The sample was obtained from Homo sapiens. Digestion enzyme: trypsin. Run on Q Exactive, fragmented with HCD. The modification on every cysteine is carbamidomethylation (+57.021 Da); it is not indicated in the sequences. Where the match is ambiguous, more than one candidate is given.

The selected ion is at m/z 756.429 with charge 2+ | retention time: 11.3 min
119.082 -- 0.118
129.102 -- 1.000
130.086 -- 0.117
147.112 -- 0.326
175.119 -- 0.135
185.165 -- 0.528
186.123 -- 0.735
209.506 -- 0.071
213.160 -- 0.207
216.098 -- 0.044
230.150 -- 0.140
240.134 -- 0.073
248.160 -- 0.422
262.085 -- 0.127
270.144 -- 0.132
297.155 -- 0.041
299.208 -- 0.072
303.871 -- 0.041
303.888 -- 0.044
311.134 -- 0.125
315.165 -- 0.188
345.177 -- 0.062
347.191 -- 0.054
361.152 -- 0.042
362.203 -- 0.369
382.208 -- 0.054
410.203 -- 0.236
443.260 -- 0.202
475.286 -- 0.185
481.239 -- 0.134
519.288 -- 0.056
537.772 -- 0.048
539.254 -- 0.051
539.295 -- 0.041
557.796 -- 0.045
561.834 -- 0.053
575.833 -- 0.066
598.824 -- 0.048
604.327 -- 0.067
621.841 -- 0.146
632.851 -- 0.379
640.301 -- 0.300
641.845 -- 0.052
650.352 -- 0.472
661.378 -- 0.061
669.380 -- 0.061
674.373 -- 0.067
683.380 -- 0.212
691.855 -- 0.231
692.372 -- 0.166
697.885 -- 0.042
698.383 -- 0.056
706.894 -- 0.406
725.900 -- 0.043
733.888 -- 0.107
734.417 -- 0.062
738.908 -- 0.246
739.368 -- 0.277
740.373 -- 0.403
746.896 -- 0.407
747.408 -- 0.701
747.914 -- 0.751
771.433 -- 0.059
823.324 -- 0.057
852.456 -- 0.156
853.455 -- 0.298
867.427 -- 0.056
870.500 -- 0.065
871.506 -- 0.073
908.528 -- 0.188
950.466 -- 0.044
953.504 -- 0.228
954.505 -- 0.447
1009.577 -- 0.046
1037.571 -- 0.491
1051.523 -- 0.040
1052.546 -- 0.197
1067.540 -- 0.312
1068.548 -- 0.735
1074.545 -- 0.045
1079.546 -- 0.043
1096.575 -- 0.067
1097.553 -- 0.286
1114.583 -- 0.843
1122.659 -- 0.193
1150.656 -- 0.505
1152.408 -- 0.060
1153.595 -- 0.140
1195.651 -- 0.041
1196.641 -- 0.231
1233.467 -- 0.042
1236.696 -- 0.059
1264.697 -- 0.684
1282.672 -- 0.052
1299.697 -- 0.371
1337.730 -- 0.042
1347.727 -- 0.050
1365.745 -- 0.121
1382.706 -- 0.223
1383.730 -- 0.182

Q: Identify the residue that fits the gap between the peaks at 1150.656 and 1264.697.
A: A residue mass of 114.043, that of asparagine (N), matches the observed gap of 114.041.

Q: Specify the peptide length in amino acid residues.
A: Peptide length = 13 residues.

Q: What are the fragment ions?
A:
y1 +K	147.112
y2 +T	248.160
y3 +N	362.203
y4 +L	475.286
y5 +E	604.327
y9	1114.583
y9++	557.796
y10++ +K	621.841
y11 +G	1299.697
y11++	650.352
y12++ +L	706.894
b2 +VL	213.160
b8	908.528
b9 +E	1037.571
b9++	519.288
b10 +L	1150.656
b10++	575.833
b11 +N	1264.697
b11++	632.851
b12 +T	1365.745
b12++	683.380
y1-H2O	129.102
y1-NH3	130.086
y2-H2O	230.150
y3-NH3	345.177
y9-H2O	1096.575
y9-NH3	1097.553
y11-NH3	1282.672
y11-NH3++	641.845
y12-H2O++	697.885
y12-NH3++	698.383
b12-H2O	1347.727
b12-H2O++	674.373
a2	185.165
a9	1009.577
a10	1122.659
a11	1236.696
precursor-NH3++	747.914
internal-NT	216.098
internal-LGK	299.208

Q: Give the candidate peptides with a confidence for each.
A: VLGKPRQEELNTK
Confidence: high, 99%
Further peaks fit a co-eluting peptide: KGEKNTIVTSYNR [z=2] - y1 175.119, b2 186.123, b3 315.165, b4 443.260, y4 539.254, y5 640.301, y6 739.368, b7 771.433, y7 852.456, b8 870.500, y8 953.504, y9 1067.540